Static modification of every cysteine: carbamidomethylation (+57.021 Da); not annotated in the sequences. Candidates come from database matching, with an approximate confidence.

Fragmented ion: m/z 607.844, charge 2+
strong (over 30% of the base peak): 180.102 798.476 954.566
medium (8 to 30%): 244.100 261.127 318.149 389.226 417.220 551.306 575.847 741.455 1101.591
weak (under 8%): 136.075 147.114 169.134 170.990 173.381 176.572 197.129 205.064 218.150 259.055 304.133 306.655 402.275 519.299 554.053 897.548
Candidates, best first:
1. IM[Oxidation]GVGPIEAIAK: 0.99
PTMs: oxidation on M2
Calculated mass: 1213.6740 Da
Backbone bonds with an ion: 8 of 11
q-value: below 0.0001
Species: Ferrimicrobium acidiphilum
Neutral mass: 1213.673 Da
Order not fixed by the main ion series: P6-E8, A9-I10
Interpreted peaks: 147.114: y1 | 197.129: b2-CH4SO | 205.064: internal-M[Oxidation]G | 218.150: y2 | 261.127: b2 | 304.133: internal-M[Oxidation]GV | 318.149: b3 | 389.226: a4 | 402.275: y4 | 417.220: b4 | 551.306: y11++ | 575.847: prec-CH4SO++ | 741.455: y7 | 798.476: y8 | 897.548: y9 | 954.566: y10 | 1101.591: y11

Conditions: Derived from Ferrimicrobium acidiphilum DSM 19497. Experimental condition: strain: DSM 19497; material: cells. Digestion enzyme: trypsin. Acquisition: HCD on Orbitrap Fusion.